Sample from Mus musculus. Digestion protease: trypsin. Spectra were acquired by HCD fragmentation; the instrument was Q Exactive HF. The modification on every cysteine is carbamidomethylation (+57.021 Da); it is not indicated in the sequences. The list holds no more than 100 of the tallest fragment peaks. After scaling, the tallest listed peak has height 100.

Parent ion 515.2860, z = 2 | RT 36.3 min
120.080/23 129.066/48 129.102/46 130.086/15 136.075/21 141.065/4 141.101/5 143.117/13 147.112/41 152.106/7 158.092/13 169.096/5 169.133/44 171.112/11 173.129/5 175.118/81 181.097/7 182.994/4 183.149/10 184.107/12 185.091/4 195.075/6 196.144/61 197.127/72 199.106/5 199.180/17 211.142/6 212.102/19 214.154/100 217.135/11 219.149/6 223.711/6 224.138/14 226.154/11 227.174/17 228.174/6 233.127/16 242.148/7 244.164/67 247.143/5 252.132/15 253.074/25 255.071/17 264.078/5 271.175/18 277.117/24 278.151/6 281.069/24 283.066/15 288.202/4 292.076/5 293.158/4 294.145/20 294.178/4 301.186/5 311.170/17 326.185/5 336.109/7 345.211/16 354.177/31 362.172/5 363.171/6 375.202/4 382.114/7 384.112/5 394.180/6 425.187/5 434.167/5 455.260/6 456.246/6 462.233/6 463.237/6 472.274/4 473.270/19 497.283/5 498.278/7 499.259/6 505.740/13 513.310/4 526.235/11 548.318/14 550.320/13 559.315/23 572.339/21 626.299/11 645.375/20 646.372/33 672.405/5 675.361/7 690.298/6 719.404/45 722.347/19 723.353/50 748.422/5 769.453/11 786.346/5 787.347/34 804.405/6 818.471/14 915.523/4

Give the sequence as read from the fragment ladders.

The precursor appears at m/z 515.2860 with charge 2+; its neutral mass is 1028.557 Da.

With water plus a proton (19.018) as the starting point, the y ladder from the C-terminus reads:
y1 147.112: +128.094 = K
y2 244.164: +97.052 = P
y3 345.211: +101.047 = T
y4 473.270: +128.059 = Q
y5 572.339: +99.069 = V
y6 719.404: +147.065 = F
y7 818.471: +99.067 = V
y8 915.523: +97.052 = P
Remainder from the last y ion to MH+: 114.04 = N

Reading from the N-terminal end, the b series starts at a proton (1.007):
b2 212.102: +211.095 = a mass that would fit N + P
b3 311.170: +99.068 = V

Match: NPVFVQTPK, calculated mass 1028.565 Da.

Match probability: 0.99
Peaks accounted for:
120.08 → immonium F
129.10 → y1-H2O
130.09 → y1-NH3
147.11 → y1
184.11 → a2
195.08 → b2-NH3
212.10 → b2
226.15 → y2-H2O
244.16 → y2
293.16 → b3-H2O
294.15 → b3-NH3
311.17 → b3
345.21 → y3
375.20 → internal FVQ
455.26 → y4-H2O
456.25 → y4-NH3
473.27 → y4
572.34 → y5
719.40 → y6
818.47 → y7
915.52 → y8